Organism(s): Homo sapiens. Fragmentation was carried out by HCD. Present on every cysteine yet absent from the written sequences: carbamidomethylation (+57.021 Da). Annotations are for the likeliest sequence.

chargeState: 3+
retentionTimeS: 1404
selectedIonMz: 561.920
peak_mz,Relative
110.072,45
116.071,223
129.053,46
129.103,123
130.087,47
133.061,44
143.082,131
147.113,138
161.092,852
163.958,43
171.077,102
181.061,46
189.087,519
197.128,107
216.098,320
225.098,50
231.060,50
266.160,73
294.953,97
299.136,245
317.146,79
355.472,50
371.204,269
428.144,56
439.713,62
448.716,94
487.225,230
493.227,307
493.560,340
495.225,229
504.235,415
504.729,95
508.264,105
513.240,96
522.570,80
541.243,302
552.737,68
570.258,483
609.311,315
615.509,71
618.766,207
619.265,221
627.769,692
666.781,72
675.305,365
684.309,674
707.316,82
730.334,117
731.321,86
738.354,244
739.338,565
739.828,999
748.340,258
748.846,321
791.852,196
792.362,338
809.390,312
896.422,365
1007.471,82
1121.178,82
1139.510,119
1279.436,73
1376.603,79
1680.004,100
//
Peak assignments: 147.113 y1 +K | 371.204 y3 +SH | 508.264 y4 +H | 609.311 y5 +T | 738.354 y6 +E | 809.390 y7 +A | 896.422 y8 +S | 448.716 y8 2+ | 1139.510 y10 +DQ | 570.258 y10 2+ | 627.769 y11 2+ +D | 684.309 y12 2+ +L | 748.340 y13 2+ +Q | 791.852 y14 2+ +S | 189.087 b2 +TS | 317.146 b3 +Q | 129.103 y1-H2O | 130.087 y1-NH3 | 266.160 y2-H2O | 792.362 y7-NH3 | 439.713 y8-H2O 2+ | 504.235 y9-NH3 2+ | 618.766 y11-H2O 2+ | 675.305 y12-H2O 2+ | 739.338 y13-H2O 2+ | 739.828 y13-NH3 2+ | 171.077 b2-H2O | 299.136 b3-H2O | 161.092 a2 | 216.098 SQ internal | 225.098 HS internal | 231.060 DD internal | 110.072 H immonium | 619.265 y11-H2O 2+ isotope | 748.846 y13 2+ isotope
Top hit: TSQLDDQSAETHSHK - 90%
Mods: none
Chemical formula: C67H106N22O29
Calculated monoisotopic mass: 1682.7496 Da
Explained intensity: 75%
Backbone bonds with an ion: 12 of 14
Protein: Osteopontin (SPP1, P10451)
Location: 227-241
Organism: Homo sapiens
Observed mass: 1682.738 Da
Order not fixed by the main ion series: D6-Q7, S13-H14